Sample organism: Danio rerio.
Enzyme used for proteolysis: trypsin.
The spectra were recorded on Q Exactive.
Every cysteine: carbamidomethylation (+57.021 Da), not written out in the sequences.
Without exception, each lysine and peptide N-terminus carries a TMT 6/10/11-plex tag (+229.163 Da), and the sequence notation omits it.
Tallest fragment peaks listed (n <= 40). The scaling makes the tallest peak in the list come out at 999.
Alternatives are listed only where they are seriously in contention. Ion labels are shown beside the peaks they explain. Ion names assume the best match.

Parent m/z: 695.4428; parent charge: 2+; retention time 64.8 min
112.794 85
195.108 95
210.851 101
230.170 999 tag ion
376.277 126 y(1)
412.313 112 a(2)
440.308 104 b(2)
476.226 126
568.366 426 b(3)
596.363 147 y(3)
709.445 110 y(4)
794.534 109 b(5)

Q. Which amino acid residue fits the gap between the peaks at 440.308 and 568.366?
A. The difference is 128.058, which corresponds to glutamine (Q), residue mass 128.059.

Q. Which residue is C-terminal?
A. Lysine, symbol K.

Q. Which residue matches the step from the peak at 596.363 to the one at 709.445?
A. Gap: 113.082 | Match: leucine or isoleucine (L/I) | Residue mass: 113.084

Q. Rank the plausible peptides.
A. PIQLIYGK (prob. 99%)

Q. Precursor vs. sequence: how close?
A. Theoretical m/z = 695.4471, thus error = -6.2 ppm.